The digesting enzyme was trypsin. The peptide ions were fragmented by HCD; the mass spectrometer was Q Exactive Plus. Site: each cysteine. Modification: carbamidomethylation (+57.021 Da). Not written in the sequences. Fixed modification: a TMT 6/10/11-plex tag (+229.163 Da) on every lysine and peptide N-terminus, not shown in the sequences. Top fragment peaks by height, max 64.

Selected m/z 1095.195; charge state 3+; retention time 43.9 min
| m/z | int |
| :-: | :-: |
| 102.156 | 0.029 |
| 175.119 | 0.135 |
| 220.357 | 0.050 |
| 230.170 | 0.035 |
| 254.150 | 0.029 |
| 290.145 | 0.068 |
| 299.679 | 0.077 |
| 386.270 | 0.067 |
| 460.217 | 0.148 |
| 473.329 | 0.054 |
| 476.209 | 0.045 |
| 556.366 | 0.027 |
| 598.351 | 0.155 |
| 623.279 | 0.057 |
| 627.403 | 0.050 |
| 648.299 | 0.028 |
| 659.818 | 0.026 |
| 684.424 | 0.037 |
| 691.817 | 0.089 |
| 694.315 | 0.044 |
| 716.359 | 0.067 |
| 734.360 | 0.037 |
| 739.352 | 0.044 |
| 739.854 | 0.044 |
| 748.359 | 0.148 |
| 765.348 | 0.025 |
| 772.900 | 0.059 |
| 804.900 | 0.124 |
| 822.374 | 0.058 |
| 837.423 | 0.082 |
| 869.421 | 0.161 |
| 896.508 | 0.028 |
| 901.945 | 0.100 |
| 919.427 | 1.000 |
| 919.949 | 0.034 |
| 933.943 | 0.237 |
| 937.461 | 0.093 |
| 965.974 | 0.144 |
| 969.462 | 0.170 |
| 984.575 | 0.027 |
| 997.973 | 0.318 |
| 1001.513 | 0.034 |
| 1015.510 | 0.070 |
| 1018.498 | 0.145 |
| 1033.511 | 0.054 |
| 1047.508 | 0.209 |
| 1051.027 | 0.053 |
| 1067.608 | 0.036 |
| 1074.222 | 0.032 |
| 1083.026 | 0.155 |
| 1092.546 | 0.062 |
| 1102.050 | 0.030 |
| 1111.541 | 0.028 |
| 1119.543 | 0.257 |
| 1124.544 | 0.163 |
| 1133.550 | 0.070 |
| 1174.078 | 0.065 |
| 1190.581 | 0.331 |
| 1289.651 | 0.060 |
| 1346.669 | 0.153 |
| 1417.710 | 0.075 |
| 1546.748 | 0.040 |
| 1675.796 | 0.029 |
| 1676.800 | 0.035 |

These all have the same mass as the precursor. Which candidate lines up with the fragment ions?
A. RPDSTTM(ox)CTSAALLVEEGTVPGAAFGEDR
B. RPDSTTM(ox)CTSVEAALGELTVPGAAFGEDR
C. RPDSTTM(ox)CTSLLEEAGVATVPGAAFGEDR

Which one? C, RPDSTTM(ox)CTSLLEEAGVATVPGAAFGEDR. b and y ions matched in the spectrum: 18 for A, 20 for B and 31 for C.

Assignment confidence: almost certain
Interpreted peaks: 175.119 y1, 230.170 cleaved tag, 254.150 internal VPG, 290.145 y2, 299.679 b3^2, 386.270 b1, 460.217 y9^2, 476.209 y4, 598.351 b3, 623.279 y5, 648.299 b9^2, 691.817 b10^2, 694.315 y6, 739.352 b11-H2O^2, 739.854 b11-H2O^2 M+1, 748.359 b11^2, 765.348 y7, 804.900 b12^2, 822.374 y8, 869.421 b13^2, 919.427 y9, 933.943 b14^2, 969.462 b15^2, 997.973 b16^2, 1018.498 y10, 1047.508 b17^2, 1083.026 b18^2, 1119.543 y11, 1124.544 b19-H2O^2, 1133.550 b19^2, 1174.078 b20-H2O^2, 1190.581 y12, 1289.651 y13, 1346.669 y14, 1417.710 y15, 1546.748 y16, 1675.796 y17, 1676.800 y17 M+1